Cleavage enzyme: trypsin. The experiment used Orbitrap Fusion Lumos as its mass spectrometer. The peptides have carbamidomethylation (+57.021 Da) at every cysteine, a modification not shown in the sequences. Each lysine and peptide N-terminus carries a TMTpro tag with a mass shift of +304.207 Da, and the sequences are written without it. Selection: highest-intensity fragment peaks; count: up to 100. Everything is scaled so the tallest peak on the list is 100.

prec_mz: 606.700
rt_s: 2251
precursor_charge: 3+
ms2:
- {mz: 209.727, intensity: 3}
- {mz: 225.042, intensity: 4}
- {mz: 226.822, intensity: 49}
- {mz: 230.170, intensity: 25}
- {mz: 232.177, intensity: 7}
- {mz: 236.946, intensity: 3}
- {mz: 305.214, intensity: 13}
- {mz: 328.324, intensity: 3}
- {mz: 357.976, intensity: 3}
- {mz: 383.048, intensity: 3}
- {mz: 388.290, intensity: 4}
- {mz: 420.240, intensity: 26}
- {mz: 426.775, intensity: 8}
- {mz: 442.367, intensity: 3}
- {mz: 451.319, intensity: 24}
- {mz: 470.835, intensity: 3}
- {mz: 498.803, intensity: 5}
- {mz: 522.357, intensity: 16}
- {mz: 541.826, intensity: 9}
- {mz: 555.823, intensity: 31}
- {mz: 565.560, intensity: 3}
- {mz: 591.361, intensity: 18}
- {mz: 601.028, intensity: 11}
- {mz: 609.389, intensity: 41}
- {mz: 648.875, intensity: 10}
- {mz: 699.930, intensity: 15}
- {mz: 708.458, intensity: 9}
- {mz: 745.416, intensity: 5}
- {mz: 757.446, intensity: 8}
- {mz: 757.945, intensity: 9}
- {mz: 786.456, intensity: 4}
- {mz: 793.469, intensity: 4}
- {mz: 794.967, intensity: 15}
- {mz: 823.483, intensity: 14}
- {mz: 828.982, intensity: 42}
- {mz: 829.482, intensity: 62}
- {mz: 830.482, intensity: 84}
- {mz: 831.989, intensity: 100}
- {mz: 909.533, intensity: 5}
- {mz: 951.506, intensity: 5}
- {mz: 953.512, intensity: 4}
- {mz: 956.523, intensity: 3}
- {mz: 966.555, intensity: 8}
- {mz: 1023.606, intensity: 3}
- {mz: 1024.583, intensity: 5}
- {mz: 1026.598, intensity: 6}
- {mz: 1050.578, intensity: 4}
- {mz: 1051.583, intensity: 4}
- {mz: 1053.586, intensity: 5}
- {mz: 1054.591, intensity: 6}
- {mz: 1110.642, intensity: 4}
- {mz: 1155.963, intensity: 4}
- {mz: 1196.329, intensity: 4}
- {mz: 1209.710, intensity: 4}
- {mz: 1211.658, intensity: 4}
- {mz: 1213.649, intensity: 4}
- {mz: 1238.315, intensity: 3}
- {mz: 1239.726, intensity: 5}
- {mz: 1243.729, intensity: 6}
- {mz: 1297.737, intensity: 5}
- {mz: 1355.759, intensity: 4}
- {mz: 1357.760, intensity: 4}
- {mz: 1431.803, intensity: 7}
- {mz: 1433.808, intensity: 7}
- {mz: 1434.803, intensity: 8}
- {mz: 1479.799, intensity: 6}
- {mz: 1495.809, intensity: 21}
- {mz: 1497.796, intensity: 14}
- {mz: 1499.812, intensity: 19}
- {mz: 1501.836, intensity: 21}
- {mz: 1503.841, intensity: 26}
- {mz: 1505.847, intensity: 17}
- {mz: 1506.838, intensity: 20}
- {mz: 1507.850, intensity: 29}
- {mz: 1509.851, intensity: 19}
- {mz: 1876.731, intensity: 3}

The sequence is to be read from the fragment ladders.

In neutral form, the 3+ precursor at m/z 606.700 has a mass of 1817.078 Da.

y ions read from the C-terminal end; the starting point is water plus a proton (19.018):
y1 451.319: +432.301 = K(+304.21)
y2 522.357: +71.038 = A
y3 609.389: +87.032 = S
y4 708.458: +99.069 = V
y6 909.533: +201.075 = a gap that fits N + S (order open)
y7 966.555: +57.022 = G
MH+ exceeds the last y ion by 851.53, corresponding to a gap that fits D + K(+304.21), after taking off the terminal +304.21 (order open)

The b series goes from the N-terminus, and its starting value is a proton (1.007):
b1 420.240: +419.233 = D with the terminal +304.21
b 1110.642: +690.402 = a gap (residues unknown)
b 1209.710: +99.068 = V
Last b ion to whole peptide (MH+, less water): 590.36 = a gap (residues unknown)

Given the precursor mass, the b ion at 420.240 and the y ion at 966.555 break bonds that are 432.30 apart: K(+304.21)

Putting the steps together: DKG{201.075}VSAK. This is not a full sequence.

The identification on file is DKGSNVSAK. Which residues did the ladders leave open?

- SN: calculated 201.075, observed 201.075
The peptide's calculated mass is 1817.083 Da.

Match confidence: 0.99
Peak annotations: 609.389 [y3], 555.823 [b5^2+], 420.240 [b1], 451.319 [y1], 522.357 [y2], 699.930 [y8^2+], 305.214 [intact tag], 601.028 [precursor-NH3^3+], 648.875 [b7^2+], 708.458 [y4], 966.555 [y7], 426.775 [b2^2+], 909.533 [y6], 498.803 [b4^2+], 1110.642 [b5], 1209.710 [b6]